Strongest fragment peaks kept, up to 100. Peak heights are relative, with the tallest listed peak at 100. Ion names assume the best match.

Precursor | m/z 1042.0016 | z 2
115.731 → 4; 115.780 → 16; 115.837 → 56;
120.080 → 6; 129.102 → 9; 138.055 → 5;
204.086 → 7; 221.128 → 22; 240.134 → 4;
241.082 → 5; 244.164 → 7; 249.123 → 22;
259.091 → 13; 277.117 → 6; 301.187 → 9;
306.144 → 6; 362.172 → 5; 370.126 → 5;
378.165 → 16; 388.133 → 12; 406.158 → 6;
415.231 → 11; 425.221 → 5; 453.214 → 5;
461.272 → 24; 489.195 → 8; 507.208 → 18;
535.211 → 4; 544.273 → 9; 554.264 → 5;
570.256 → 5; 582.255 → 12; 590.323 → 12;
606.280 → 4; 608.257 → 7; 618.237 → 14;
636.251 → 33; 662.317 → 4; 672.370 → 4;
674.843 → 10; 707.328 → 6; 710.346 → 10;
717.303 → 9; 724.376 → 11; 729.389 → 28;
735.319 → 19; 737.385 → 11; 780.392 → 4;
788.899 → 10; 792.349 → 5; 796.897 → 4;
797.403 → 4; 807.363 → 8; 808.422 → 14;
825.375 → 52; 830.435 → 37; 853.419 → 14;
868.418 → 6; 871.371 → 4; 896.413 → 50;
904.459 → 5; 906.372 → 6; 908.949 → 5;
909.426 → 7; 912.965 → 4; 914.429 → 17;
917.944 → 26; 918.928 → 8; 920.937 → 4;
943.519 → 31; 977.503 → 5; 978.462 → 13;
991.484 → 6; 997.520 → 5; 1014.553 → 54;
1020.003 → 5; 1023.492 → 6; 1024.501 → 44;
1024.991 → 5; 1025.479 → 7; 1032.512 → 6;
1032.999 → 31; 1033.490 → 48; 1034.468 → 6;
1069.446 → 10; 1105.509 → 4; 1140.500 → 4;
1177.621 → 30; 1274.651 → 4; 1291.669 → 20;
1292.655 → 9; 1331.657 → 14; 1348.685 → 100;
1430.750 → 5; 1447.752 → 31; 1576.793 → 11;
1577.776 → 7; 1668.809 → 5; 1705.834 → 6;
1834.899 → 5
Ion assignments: 244.164 y2 +PK | 301.187 y3 +G | 415.231 y4 +N | 544.273 y5 +E | 672.370 y6 +K | 729.389 y7 +G | 830.435 y8 +T | 943.519 y9 +L | 1014.553 y10 +A | 1177.621 y11 +Y | 1291.669 y12 +N | 1348.685 y13 +G | 674.843 y13(2+) | 1447.752 y14 +V | 724.376 y14(2+) | 1576.793 y15 +E | 788.899 y15(2+) | 1705.834 y16 +E | 853.419 y16(2+) | 1834.899 y17 +E | 917.944 y17(2+) | 991.484 y18(2+) +F | 249.123 b2 +TF | 378.165 b3 +E | 507.208 b4 +E | 636.251 b5 +E | 735.319 b6 +V | 792.349 b7 +G | 906.372 b8 +N | 1069.446 b9 +Y | 129.102 y1-18 | 997.520 y10-17 | 1274.651 y12-17 | 1331.657 y13-17 | 780.392 y15-17(2+) | 908.949 y17-18(2+) | 909.426 y17-17(2+) | 489.195 b4-18 | 618.237 b5-18 | 717.303 b6-18 | 221.128 a2 | 608.257 a5 | 707.328 a6 | 1032.999 parent-18(2+) | 1033.490 parent-17(2+) | 241.082 EE-18 internal | 259.091 EE internal | 277.117 FE internal | 370.126 EEE-18 internal | 388.133 EEE internal | 406.158 FEE internal | 120.080 immonium F
What it could be:
  TFEEEVGNYALTGKENGPK (confidence 99%)
Mods: none; Molecular formula: C91H139N23O33; Monoisotopic mass: 2081.9906 Da; Observed mass: 2081.989 Da; Order taken from the database: P18-K19

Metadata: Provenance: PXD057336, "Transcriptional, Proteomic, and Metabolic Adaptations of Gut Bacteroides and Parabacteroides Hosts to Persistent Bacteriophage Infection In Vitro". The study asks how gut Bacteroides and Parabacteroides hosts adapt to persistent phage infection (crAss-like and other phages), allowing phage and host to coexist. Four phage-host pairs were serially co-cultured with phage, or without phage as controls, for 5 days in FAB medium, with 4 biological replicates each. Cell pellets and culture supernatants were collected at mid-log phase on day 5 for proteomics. Digest: trypsin. Note that the data were acquired on Orbitrap Exploris 480 with HCD fragmentation.